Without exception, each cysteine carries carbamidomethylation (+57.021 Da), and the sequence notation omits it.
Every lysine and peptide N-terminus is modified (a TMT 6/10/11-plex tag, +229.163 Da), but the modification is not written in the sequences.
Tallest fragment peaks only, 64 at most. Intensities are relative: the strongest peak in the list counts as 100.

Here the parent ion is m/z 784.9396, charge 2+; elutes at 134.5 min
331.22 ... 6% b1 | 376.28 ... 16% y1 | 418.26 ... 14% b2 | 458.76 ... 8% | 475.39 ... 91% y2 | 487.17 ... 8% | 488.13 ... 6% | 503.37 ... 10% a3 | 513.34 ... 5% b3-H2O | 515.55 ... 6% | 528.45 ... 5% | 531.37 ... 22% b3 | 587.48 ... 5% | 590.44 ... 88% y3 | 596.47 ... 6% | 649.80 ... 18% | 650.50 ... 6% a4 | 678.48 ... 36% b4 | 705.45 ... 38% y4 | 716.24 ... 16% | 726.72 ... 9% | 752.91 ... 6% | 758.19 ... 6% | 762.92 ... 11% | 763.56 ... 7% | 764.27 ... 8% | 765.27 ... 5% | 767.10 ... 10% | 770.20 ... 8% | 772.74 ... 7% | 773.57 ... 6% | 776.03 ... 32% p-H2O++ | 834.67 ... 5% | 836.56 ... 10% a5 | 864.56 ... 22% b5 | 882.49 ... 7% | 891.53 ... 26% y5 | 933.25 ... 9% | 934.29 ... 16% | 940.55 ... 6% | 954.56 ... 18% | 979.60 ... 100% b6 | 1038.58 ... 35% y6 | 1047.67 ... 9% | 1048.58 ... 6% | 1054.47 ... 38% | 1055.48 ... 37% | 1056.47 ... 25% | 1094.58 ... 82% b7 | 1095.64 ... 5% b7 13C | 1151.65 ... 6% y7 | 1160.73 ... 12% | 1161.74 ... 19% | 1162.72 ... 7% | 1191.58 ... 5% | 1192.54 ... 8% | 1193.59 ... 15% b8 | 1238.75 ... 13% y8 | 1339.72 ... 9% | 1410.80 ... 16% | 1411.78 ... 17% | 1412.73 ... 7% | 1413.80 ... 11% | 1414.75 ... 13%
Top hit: TSIFWN(deam)DVK (confidence 99%)
Chemical formula: C68[13C]8H115N13[15N]2O20; Mass error: -0.3 ppm; From protein: Eukaryotic translation initiation factor 3 subunit B (EIF3B, P55884); Protein positions: 316-324; Neutral mass: 1567.865 Da

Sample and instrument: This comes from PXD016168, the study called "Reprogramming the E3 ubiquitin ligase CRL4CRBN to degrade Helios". This sample is of Homo sapiens origin. Conditions of this sample: run type: fraction series; strain: Jurkat; material: cells; health: T-cell acute lymphoblastic leukemia cell line; time: 4 hours; tmt channels: vehicle (DMSO) x3, ALV1 1 µM, ALV2 1 µM; fraction: 10. Digestion of the proteins employed trypsin. How were the spectra acquired? On Orbitrap Fusion Lumos, using CID. MS2 resolution: low (0.5 m/z tolerance).